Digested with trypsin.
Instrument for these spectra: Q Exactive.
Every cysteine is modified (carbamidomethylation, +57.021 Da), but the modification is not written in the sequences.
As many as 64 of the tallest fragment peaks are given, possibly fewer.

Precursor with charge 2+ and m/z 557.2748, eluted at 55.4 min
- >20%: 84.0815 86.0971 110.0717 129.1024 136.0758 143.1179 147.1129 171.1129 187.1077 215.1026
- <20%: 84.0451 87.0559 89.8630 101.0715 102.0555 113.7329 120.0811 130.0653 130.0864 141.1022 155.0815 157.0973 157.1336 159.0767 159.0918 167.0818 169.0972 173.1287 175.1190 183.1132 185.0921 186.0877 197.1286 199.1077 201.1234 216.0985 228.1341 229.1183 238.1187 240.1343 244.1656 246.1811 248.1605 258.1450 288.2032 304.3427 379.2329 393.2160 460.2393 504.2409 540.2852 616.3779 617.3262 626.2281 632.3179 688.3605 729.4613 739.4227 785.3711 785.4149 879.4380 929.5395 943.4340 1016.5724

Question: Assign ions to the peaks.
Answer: 84.0815 (immonium K-NH3) | 87.0559 (immonium N) | 120.0811 (immonium F) | 129.1024 (y1-H2O) | 130.0864 (y1-NH3) | 143.1179 (a2) | 147.1129 (y1) | 171.1129 (b2) | 228.1341 (b3) | 246.1811 (y2) | 393.2160 (y3) | 540.2852 (y4) | 785.3711 (y6) | 879.4380 (y8-CH4SO) | 943.4340 (y8)

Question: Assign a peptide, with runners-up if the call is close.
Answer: VAGTNMFM[Oxidation]VK
Estimated confidence: very high, 99%
Competing matches: none close

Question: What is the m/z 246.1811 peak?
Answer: It is y2 at m/z 246.1811: the last 2 residues (VK), charge 1+.